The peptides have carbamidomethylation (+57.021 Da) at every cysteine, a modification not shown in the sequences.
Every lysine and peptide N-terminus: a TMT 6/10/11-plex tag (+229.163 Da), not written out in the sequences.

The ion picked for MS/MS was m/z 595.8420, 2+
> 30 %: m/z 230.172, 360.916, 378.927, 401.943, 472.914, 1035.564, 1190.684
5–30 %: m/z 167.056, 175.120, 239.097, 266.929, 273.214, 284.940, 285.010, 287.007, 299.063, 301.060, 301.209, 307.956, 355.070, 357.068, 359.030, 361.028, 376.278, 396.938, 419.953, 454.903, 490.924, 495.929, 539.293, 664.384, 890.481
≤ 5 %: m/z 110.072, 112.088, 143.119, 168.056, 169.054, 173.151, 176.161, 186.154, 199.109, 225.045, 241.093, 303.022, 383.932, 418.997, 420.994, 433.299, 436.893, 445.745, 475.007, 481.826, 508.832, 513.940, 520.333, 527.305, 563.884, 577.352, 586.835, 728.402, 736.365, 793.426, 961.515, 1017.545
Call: APQ[Deamidated]SGSGK
Match probability: 0.90
Alternatives: none in contention
PTMs: deamidation on Q3; Molecular formula: C45[13C]8H89N11[15N]2O17; Monoisotopic mass: 1189.6708 Da; Error: -1.2 ppm; Share of listed intensity explained: 32%; Taxon: Cupriavidus necator; Precursor neutral mass: 1189.669 Da
Peaks accounted for:
cleaved tag: 230.172
a1: 273.214
b1: 301.209
y1: 376.278
y2: 433.299
y7(2+): 445.745
y3: 520.333
b3: 527.305
y4: 577.352
precursor-H2O(2+): 586.835
y5: 664.384
y6: 793.426
y7: 890.481
precursor: 1190.684

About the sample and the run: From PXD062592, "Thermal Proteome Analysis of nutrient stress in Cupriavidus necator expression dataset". Origin (species): Cupriavidus necator H16. The sample: strain: H16; material: cells. The proteins had been digested by trypsin. Which instrument? Q Exactive. These are deconvoluted peaks, so an ion of higher charge, the precursor included, can appear at its 1+ m/z.